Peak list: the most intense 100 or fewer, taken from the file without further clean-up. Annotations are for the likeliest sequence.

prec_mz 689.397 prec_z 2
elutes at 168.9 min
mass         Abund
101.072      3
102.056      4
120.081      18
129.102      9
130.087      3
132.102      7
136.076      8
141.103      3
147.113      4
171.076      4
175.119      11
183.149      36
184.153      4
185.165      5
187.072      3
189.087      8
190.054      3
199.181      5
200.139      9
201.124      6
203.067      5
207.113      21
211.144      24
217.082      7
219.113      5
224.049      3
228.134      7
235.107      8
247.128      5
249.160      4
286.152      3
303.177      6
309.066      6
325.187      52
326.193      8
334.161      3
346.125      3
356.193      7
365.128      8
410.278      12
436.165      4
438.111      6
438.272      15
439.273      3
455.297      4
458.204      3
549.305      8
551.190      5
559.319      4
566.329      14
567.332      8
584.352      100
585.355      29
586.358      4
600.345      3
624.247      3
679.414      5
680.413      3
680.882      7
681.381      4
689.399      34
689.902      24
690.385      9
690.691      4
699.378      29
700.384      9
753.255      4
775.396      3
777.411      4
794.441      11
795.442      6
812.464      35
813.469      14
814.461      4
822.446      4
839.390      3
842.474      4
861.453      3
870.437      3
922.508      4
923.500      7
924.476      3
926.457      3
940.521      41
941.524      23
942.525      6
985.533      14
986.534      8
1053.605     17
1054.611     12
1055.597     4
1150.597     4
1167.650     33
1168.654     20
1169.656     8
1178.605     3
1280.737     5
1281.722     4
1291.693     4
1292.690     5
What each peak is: {"175.12": "y1 +R", "303.18": "y2 +Q", "584.35": "y5 +PAI", "699.38": "y6 +D", "812.46": "y7 +I", "940.52": "y8 +Q", "1053.61": "y9 +L", "1167.65": "y10 +N", "1280.74": "y11 +L", "211.14": "b2 +PL", "325.19": "b3 +N", "438.27": "b4 +L", "566.33": "b5 +Q", "679.41": "b6 +I", "794.44": "b7 +D", "286.15": "y2-NH3", "922.51": "y8-H2O", "923.50": "y8-NH3", "549.31": "b5-NH3", "777.41": "b7-NH3", "183.15": "a2", "410.28": "a4", "680.88": "precursor-NH3(2+)", "689.40": "precursor(2+)", "200.14": "int(LN-CO)", "228.13": "int(LN)", "356.19": "int(NLQ)", "101.07": "Q immonium", "184.15": "a2+i", "326.19": "b3+i", "439.27": "b4+i", "567.33": "b5+i", "585.36": "y5+i", "586.36": "y5+2i", "680.41": "b6+i", "681.38": "precursor-NH3(2+)+i", "689.90": "precursor(2+)+i", "700.38": "y6+i", "795.44": "b7+i", "813.47": "y7+i", "941.52": "y8+i", "942.53": "y8+2i", "1054.61": "y9+i", "1168.65": "y10+i", "1169.66": "y10+2i"}
Rank 1: PLNLQIDPAIQR (0.99)
Modifications: none | Elemental formula: C61H104N18O18 | Calculated monoisotopic mass: 1376.7776 Da | Bond coverage: 9 of 11 | Order taken from the database: P8-I10

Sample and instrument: The sample was sourced from Homo sapiens. Sample details: strain: HCC1143; material: cells; extract: HLA class I bound peptides (immunoprecipitation); method: Q Exactive. Ion dissociation was performed by HCD.